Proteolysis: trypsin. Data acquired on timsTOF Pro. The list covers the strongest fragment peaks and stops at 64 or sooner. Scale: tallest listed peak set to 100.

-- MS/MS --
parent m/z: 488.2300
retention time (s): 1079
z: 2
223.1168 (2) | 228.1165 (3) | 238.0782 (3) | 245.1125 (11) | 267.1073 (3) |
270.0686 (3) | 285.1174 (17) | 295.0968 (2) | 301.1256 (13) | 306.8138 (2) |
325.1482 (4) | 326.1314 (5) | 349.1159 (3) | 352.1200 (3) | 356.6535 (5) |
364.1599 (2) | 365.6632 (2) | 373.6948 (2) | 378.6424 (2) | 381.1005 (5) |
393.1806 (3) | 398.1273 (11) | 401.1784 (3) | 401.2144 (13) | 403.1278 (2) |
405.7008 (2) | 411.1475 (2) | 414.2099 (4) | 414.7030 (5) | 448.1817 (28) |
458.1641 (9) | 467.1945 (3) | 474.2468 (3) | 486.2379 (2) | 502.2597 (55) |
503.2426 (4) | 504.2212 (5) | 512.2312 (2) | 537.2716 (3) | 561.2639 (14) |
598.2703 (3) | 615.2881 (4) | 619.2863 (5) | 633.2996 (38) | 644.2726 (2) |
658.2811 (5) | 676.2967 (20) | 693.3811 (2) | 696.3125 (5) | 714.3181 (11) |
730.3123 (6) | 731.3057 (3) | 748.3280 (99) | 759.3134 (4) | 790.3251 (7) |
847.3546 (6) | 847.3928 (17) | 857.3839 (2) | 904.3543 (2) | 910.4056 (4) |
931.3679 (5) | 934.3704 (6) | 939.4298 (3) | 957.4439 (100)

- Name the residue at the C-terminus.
  Glutamate, written E.

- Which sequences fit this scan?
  {"QVDMTRPE": "99%"}

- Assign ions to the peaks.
  245.1125 y(2), 325.1482 b(3)-H2O, 326.1314 b(3)-NH3, 365.6632 y(6)-H2O++, 401.2144 y(3), 405.7008 b(7)-H2O++, 414.7030 b(7)++, 502.2597 y(4), 504.2212 DMTR internal, 615.2881 y(5)-H2O, 633.2996 y(5), 714.3181 b(6)-NH3, 730.3123 y(6)-H2O, 731.3057 y(6)-NH3, 748.3280 y(6), 847.3928 y(7)

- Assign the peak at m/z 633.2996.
  At m/z 633.2996 the ion is y(5), which denotes the last 5 residues (MTRPE), charge 1+.

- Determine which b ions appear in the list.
  b7.

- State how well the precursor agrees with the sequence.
  Calculation gives m/z 488.2318, hence an error of -3.8 ppm.

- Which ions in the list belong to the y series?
  y2, y3, y4, y5, y6 and y7.